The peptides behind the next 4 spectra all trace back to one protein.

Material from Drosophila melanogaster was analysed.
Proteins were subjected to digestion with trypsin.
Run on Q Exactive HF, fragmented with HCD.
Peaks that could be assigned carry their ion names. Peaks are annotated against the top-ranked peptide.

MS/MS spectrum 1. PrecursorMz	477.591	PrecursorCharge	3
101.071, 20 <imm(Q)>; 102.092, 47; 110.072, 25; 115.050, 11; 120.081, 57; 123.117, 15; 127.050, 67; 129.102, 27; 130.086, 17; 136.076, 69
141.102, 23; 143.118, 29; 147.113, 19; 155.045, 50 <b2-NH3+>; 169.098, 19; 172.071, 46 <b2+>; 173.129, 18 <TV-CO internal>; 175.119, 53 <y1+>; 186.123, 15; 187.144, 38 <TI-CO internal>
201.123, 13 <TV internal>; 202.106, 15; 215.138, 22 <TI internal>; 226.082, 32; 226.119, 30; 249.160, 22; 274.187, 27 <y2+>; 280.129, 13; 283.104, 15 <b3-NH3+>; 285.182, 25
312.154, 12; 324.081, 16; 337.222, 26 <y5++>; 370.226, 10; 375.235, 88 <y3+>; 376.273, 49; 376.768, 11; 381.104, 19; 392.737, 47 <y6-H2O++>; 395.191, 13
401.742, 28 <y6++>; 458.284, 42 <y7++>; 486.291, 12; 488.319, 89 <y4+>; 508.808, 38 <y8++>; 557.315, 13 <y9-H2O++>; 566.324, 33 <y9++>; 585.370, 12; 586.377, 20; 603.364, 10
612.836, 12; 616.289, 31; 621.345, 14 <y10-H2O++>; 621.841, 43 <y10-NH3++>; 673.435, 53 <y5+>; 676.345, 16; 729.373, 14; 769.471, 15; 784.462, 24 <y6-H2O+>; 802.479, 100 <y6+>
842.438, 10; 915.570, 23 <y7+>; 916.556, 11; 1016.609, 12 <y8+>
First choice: GNQDTIEK(cam)LTVR [0.90]

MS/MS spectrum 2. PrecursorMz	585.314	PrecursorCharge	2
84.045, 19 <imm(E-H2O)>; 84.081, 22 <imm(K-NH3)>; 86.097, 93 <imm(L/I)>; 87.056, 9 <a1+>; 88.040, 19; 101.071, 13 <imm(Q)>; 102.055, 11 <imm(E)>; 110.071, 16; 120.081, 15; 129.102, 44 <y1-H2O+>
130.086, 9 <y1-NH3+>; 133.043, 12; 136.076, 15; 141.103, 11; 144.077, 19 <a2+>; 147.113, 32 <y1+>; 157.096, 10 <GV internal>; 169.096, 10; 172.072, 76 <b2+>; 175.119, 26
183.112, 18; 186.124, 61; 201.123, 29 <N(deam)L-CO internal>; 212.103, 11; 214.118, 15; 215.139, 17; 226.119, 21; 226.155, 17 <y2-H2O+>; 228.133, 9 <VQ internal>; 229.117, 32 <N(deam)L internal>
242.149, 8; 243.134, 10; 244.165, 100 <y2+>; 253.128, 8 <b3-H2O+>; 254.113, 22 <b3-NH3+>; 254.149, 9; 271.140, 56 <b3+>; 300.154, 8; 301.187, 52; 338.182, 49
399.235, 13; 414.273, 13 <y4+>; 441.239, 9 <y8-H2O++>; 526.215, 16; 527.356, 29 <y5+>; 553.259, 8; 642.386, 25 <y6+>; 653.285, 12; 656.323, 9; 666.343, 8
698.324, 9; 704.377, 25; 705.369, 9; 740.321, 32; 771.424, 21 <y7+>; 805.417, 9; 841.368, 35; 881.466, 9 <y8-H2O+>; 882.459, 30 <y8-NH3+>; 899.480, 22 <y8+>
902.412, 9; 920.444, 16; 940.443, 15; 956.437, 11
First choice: NGVQEN(deam)LGLPK [0.99]

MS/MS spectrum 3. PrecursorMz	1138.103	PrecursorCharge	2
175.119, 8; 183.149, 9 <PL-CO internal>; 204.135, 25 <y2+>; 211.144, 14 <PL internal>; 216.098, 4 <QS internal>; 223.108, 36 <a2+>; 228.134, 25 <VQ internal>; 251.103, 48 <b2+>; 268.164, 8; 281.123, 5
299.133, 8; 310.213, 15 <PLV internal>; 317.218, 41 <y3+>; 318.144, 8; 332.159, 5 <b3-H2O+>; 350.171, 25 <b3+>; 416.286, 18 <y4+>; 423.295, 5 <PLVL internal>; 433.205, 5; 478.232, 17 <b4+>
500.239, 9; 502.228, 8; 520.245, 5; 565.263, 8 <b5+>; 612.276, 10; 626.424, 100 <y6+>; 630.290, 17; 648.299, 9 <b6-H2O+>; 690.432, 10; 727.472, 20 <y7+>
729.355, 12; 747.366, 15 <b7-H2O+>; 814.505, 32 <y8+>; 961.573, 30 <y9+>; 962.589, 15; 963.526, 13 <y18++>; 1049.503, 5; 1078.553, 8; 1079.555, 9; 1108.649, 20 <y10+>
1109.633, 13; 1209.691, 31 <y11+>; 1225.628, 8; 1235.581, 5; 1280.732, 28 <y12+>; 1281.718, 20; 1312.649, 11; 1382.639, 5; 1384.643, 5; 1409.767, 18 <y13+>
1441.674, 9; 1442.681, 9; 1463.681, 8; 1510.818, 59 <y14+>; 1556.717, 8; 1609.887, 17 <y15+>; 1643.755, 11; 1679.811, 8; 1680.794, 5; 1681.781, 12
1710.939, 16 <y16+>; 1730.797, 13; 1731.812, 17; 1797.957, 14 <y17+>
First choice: SYVQSTVTEATFFSTPLVLGK [0.99]

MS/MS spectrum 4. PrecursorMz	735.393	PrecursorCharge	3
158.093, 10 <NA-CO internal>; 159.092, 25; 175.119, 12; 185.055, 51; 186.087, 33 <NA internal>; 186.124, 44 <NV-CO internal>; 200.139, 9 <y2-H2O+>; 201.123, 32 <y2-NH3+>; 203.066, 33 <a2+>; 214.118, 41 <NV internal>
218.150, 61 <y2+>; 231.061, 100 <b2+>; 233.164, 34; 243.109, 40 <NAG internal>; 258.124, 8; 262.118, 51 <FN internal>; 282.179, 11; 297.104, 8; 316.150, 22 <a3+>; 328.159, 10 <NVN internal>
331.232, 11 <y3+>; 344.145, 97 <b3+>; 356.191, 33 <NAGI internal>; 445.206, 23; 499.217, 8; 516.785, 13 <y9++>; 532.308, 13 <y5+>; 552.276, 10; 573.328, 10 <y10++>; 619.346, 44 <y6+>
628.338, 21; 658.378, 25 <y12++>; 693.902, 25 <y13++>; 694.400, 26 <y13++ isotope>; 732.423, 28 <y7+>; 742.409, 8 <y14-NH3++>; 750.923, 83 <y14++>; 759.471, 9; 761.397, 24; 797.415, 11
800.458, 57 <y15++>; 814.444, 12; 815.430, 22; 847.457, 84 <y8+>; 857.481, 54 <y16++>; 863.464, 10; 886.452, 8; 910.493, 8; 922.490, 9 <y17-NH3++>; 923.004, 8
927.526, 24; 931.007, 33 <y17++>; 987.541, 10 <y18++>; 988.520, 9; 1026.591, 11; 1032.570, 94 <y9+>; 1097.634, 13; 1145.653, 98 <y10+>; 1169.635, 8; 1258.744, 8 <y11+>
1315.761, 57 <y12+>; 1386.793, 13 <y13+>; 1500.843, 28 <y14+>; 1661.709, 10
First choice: DDLFNVNAGIIK(cam)DISNSIAK [0.90]

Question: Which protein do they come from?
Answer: Malate dehydrogenase, mitochondrial (Mdh2, Q9VEB1).

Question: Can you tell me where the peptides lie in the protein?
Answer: DDLFNVNAGIIKDISNSIAK (111-130), GNQDTIEKLTVR (218-229), SYVQSTVTEATFFSTPLVLGK (276-296), NGVQENLGLPK (297-307).

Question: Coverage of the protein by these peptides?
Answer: The peptides include 64 of the 336 residues of the protein (19%).